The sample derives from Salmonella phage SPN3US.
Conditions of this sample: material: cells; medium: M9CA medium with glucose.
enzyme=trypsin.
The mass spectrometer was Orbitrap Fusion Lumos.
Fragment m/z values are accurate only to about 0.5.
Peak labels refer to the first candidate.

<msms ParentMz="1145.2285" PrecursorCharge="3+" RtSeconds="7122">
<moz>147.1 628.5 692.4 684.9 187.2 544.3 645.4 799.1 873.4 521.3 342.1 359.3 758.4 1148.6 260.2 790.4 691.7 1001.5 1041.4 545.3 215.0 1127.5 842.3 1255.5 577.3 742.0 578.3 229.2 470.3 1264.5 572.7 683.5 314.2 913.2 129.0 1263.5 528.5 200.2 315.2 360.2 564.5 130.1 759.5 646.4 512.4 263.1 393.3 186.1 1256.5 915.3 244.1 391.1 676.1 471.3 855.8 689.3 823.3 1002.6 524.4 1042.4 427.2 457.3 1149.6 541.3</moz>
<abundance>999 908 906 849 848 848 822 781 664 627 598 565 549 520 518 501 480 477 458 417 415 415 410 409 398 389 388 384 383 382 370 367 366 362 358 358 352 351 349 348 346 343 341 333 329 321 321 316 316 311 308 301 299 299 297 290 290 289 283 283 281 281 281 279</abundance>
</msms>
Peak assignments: y1 +K 147.1, y2 +I 260.2, y3 +V 359.3, y5 +GQ 544.3, y6 +T 645.4, y7 +L 758.4, y8 +D 873.4, y9 +Q 1001.5, y10 +F 1148.6, y11 +D 1263.5, b2 +DV 215.0, b11 1127.5, b11++ 564.5, b12 +Q 1255.5, b13++ +L 684.9, b15++ +LD 799.1, b16++ +I 855.8, y1-H2O 129.0, b8-H2O 823.3, y6 isotope 646.4, y7 isotope 759.5, y9 isotope 1002.6, y10 isotope 1149.6, b12 isotope 1256.5
Proposed sequence: DVPGHTSFTNAQLLDIMMAQDFQDLTGQVIK (prob. 0.99)
PTMs: none
Calculated monoisotopic mass: 3432.6694 Da
Mass error: -1.7 ppm
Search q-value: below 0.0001